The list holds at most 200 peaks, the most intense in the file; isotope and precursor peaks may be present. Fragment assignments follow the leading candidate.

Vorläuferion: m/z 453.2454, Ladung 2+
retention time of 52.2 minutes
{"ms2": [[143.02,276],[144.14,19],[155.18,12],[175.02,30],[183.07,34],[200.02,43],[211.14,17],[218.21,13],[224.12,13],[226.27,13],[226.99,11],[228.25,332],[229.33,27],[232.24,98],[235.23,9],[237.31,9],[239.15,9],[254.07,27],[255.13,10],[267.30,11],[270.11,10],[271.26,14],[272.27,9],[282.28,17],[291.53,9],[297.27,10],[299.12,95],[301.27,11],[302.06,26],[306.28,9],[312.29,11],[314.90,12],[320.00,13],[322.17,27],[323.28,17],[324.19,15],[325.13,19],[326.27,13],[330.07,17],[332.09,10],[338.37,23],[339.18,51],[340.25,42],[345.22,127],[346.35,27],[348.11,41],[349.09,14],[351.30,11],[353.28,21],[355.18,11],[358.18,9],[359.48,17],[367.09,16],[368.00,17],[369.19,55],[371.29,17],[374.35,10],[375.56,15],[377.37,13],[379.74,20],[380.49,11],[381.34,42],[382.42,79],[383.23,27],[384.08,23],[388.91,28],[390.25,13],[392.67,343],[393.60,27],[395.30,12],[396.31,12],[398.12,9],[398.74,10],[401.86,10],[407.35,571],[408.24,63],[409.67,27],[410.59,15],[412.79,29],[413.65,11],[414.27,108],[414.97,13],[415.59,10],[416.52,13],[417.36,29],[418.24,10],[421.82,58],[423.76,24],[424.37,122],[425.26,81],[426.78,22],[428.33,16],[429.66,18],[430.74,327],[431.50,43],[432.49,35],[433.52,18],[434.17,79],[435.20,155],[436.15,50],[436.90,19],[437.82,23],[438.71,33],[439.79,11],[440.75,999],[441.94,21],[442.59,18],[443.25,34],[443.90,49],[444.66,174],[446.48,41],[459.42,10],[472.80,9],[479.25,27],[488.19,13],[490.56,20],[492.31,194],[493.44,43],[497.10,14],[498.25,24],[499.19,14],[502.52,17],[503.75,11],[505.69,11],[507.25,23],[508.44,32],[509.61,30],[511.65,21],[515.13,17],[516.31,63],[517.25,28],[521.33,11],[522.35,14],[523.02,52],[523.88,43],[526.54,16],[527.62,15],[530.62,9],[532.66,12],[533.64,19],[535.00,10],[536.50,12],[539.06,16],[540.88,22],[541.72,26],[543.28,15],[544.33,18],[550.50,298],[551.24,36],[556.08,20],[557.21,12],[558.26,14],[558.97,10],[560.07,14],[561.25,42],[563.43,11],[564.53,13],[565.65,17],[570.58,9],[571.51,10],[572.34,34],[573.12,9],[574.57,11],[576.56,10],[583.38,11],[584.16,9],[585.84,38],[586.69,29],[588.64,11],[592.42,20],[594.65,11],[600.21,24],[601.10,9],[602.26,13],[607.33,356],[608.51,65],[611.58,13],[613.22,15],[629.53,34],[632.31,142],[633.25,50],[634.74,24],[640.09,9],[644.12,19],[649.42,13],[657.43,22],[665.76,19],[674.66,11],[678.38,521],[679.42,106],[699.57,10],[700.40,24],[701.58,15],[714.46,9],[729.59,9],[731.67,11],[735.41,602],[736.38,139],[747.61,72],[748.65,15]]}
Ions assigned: 232.24 (y2 +GR), 345.22 (y3 +L), 492.31 (y4 +F), 607.33 (y5 +D), 678.38 (y6 +A), 735.41 (y7 +G), 228.25 (b2 +(+57.02)-IG), 299.12 (b3 +A), 414.27 (b4 +D), 561.25 (b5 +F), 143.02 (a1), 493.44 (y4 M+1), 608.51 (y5 M+1), 679.42 (y6 M+1), 736.38 (y7 M+1)
Top candidate: (+57.02)-IGADFLGR
Probability correct: 0.80
Alternatives: nothing close

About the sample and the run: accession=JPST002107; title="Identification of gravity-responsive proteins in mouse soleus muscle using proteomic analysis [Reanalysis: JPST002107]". Origin (species): Mus musculus. The digestion used trypsin. Recorded with CID fragmentation (instrument: LTQ Orbitrap Elite). Fragment masses are of low resolution, good to about 0.5 m/z.